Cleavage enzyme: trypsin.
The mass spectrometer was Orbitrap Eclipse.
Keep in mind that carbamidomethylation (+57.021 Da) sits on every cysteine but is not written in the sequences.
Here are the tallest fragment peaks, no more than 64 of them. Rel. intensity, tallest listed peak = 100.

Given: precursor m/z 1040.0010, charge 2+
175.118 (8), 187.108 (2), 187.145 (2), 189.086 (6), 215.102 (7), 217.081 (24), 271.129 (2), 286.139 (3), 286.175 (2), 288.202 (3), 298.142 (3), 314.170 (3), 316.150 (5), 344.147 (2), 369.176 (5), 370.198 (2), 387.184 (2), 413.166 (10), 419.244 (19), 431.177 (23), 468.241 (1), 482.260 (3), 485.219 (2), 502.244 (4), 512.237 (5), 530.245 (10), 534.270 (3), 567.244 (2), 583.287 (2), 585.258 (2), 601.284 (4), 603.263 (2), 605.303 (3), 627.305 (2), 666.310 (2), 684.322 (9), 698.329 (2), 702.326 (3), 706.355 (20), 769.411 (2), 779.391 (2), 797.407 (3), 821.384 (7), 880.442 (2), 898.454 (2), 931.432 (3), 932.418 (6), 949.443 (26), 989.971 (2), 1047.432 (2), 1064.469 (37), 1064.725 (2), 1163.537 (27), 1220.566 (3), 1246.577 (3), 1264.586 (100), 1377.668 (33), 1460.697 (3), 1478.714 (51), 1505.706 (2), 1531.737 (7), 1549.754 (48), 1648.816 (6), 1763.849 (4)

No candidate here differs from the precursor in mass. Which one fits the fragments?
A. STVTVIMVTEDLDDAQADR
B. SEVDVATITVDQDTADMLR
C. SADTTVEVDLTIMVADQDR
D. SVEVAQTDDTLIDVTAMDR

Answer: B (SEVDVATITVDQDTADMLR).

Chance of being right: 99%
Identified fragments: 1264.586 [y11], 1478.714 [y13], 1549.754 [y14], 1064.469 [y9], 1377.668 [y12], 1163.537 [y10], 949.443 [y8], 217.081 [b2], 431.177 [b4], 706.355 [y6], 419.244 [y3], 530.245 [b5], 413.166 [b4-H2O], 684.322 [b7-H2O], 175.118 [y1], 1531.737 [y14-H2O], 215.102 [internal VD], 821.384 [y7], 189.086 [a2], 932.418 [y8-NH3], 1648.816 [y15], 316.150 [b3], 512.237 [b5-H2O], 601.284 [b6], 1763.849 [y16], 1246.577 [y11-H2O], 702.326 [b7], 797.407 [b8-H2O], 931.432 [y8-H2O], 534.270 [y4], 286.139 [internal DVA], 605.303 [y5], 314.170 [internal VDV], 298.142 [b3-H2O], 1460.697 [y13-H2O], 288.202 [y2], 286.175 [internal ATI], 344.147 [internal EVD], 187.108 [internal VD-CO], 387.184 [internal DVAT], 898.454 [b9-H2O], 1047.432 [y9-NH3]